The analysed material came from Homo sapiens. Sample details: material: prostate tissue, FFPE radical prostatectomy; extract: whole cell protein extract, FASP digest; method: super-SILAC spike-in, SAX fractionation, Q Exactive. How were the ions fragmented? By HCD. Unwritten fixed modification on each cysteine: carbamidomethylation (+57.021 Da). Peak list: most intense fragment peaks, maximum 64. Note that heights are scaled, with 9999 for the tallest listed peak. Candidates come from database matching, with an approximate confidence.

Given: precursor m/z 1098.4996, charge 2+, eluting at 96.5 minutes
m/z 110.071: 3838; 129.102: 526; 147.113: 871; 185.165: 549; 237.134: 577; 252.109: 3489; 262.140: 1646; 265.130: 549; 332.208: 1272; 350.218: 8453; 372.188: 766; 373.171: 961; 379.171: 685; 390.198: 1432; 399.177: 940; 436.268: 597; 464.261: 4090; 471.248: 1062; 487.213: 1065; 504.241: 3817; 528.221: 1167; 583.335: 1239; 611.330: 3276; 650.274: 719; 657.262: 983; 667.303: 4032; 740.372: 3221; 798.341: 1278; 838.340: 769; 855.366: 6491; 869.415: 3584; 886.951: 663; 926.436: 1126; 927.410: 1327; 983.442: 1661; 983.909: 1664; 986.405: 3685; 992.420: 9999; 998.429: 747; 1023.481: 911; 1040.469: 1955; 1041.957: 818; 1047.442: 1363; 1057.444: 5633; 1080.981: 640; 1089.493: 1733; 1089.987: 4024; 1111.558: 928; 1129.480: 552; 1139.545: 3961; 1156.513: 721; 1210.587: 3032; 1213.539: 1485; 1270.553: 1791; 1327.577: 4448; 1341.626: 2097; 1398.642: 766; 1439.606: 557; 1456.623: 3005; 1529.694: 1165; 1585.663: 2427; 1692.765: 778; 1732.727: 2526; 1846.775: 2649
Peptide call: LVHNFEEGGGVAMGMYNQDK
Match probability: 99%
Other possibilities: nothing close
Modified residues: none; Mass error: +3.2 ppm; Intensity explained: 90%; Source protein: Isocitrate dehydrogenase [NADP] cytoplasmic (IDH1, O75874); Taxon: Homo sapiens; Stretches of unproven order: none
Matched peaks:
ion	m/z
Imm-H	110.071
y1-H2O	129.102
y1	147.113
a2	185.165
internal VH	237.134
internal HN	252.109
y2	262.140
b3-H2O	332.208
b3	350.218
y3-H2O	372.188
y3-NH3	373.171
y3	390.198
internal HNF	399.177
a4	436.268
b4	464.261
y4-NH3	487.213
y4	504.241
internal HNFE	528.221
a5	583.335
b5	611.330
y5-NH3	650.274
y5	667.303
b6	740.372
y6	798.341
y7-NH3	838.340
y7	855.366
b7	869.415
b8	926.436
y18-NH3++	983.909
y8	986.405
y18++	992.420
y19++	1041.957
y9	1057.444
precursor-H2O++	1089.493
precursor-NH3++	1089.987
a11	1111.558
b11	1139.545
y10	1156.513
b12	1210.587
y11	1213.539
y12	1270.553
y13	1327.577
b13	1341.626
b14	1398.642
y14	1456.623
b15	1529.694
y15	1585.663
b16	1692.765
y16	1732.727
y17	1846.775